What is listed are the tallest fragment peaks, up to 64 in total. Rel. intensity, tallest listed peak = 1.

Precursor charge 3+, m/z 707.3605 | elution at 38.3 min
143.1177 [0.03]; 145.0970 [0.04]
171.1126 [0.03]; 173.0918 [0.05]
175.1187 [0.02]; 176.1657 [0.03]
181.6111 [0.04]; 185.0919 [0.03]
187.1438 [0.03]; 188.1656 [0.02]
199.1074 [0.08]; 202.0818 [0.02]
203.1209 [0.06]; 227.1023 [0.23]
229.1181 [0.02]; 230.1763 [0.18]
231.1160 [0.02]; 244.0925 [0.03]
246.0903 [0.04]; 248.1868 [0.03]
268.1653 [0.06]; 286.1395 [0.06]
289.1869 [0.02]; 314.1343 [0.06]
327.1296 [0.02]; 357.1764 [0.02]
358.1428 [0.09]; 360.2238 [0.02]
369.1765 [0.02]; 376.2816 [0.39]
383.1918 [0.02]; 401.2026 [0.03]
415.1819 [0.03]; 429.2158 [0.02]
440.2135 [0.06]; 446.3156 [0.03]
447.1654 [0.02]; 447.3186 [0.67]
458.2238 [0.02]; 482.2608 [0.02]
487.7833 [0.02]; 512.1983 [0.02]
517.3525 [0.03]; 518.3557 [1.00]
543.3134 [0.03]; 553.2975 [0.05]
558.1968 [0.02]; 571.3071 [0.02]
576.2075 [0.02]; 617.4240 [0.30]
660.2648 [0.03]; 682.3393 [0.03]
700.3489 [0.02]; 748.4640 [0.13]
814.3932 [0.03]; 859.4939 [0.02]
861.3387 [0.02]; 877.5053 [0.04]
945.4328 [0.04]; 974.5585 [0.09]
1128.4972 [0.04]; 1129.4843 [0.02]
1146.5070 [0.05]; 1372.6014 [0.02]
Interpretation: ATIDGLENMNSPEMVAAK[+229.1629]
Probability correct: 99%
Also possible: n/a
Formula: C86[13C]4H151N22[15N]O31S2; Share of listed intensity explained: 87%; Backbone bonds with an ion: 14 of 17; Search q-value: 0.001; Protein's organism: Escherichia coli; Neutral mass: 2119.060 Da; Residues whose order the peaks leave open: A1-T2, I3-D4, N10-S11
Fragment matches:
143.1177 [0.03] = GL-CO internal; 145.0970 [0.04] = a(2)
171.1126 [0.03] = GL internal; 173.0918 [0.05] = b(2)
175.1187 [0.02] = ?; 176.1657 [0.03] = ?
181.6111 [0.04] = ?; 185.0919 [0.03] = SP internal
187.1438 [0.03] = ?; 188.1656 [0.02] = ?
199.1074 [0.08] = PE-CO internal; 202.0818 [0.02] = NS internal
203.1209 [0.06] = MV-CO internal; 227.1023 [0.23] = PE internal
229.1181 [0.02] = ID internal; 230.1763 [0.18] = ?
231.1160 [0.02] = MV internal; 244.0925 [0.03] = EN internal
246.0903 [0.04] = NM internal; 248.1868 [0.03] = ?
268.1653 [0.06] = b(3)-H2O; 286.1395 [0.06] = IDG internal
289.1869 [0.02] = ?; 314.1343 [0.06] = SPE internal
327.1296 [0.02] = ?; 357.1764 [0.02] = LEN internal
358.1428 [0.09] = PEM internal; 360.2238 [0.02] = ?
369.1765 [0.02] = ?; 376.2816 [0.39] = y(1)
383.1918 [0.02] = b(4)-H2O; 401.2026 [0.03] = b(4)
415.1819 [0.03] = DGLE internal; 429.2158 [0.02] = ?
440.2135 [0.06] = b(5)-H2O; 446.3156 [0.03] = ?
447.1654 [0.02] = NMNS internal; 447.3186 [0.67] = y(2)
458.2238 [0.02] = b(5); 482.2608 [0.02] = ?
487.7833 [0.02] = y(7)^2; 512.1983 [0.02] = ?
517.3525 [0.03] = ?; 518.3557 [1.00] = y(3)
543.3134 [0.03] = a(6); 553.2975 [0.05] = b(6)-H2O
558.1968 [0.02] = ?; 571.3071 [0.02] = b(6)
576.2075 [0.02] = ?; 617.4240 [0.30] = y(4)
660.2648 [0.03] = ?; 682.3393 [0.03] = b(7)-H2O
700.3489 [0.02] = b(7); 748.4640 [0.13] = y(5)
814.3932 [0.03] = b(8); 859.4939 [0.02] = y(6)-H2O
861.3387 [0.02] = ?; 877.5053 [0.04] = y(6)
945.4328 [0.04] = b(9); 974.5585 [0.09] = y(7)
1128.4972 [0.04] = b(11)-H2O; 1129.4843 [0.02] = b(11)-NH3
1146.5070 [0.05] = b(11); 1372.6014 [0.02] = b(13)

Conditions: Species: Escherichia coli. Conditions of this sample: strain: DH5-alpha; material: cell lysate digest; medium: LB broth. The proteins had been digested by trypsin. For these measurements the instrument was Orbitrap Fusion and fragmentation was done by HCD.